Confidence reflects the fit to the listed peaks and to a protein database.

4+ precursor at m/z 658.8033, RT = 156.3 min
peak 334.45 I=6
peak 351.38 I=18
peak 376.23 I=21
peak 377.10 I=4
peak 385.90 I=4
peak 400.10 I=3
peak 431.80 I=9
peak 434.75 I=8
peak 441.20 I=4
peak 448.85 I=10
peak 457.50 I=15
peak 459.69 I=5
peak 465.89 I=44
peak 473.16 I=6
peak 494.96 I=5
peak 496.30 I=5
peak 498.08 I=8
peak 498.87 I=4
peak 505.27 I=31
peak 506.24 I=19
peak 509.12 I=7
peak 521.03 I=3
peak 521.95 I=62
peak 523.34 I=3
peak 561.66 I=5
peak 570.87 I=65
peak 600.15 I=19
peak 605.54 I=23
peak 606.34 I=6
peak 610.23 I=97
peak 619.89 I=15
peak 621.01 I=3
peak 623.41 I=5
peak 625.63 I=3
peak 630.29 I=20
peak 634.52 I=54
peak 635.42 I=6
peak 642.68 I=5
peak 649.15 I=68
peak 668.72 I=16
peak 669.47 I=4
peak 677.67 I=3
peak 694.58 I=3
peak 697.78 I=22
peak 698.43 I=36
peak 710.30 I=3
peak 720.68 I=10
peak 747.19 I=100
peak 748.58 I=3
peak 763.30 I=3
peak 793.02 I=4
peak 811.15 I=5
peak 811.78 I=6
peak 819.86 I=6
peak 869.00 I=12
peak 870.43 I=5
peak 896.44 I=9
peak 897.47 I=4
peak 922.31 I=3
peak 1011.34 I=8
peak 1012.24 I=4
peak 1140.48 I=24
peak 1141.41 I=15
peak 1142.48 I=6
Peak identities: y1 376.23, y2 505.27, y4²⁺ 351.38, y5²⁺ 434.75, y9²⁺ 649.15, y10²⁺ 698.43, y11²⁺ 747.19, y13²⁺ 869.00, b6 896.44, b6²⁺ 448.85, b7 1011.34, b8 1140.48, y5-H3PO4²⁺ 385.90, y13-H3PO4²⁺ 819.86, b9-H2O²⁺ 610.23, y9-H3PO4²⁺ or y8²⁺ 600.15, b10²⁺ or b11-H3PO4²⁺ 668.72, p-H3PO4⁴⁺ 634.52, y1 iso1 377.10, b6 iso1 897.47, b7 iso1 1012.24, b8 iso1 1141.41
Top hit: (+229.16)-ASLS(+79.97)PMDEPVPDSES(+79.97)PVEK(+229.16) [75%]; else (+229.16)-AS(+79.97)LSPMDEPVPDSES(+79.97)PVEK(+229.16) [20%]
The doubt is over which residue is modified.
Source protein: Microtubule-associated protein 1B (Map1b, P14873)

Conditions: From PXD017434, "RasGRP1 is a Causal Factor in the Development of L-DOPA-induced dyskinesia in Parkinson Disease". Species of origin: Mus musculus. Protease: trypsin. Acquired on Orbitrap Fusion with CID. Fragments were measured at unit resolution, so match them within 0.5 m/z.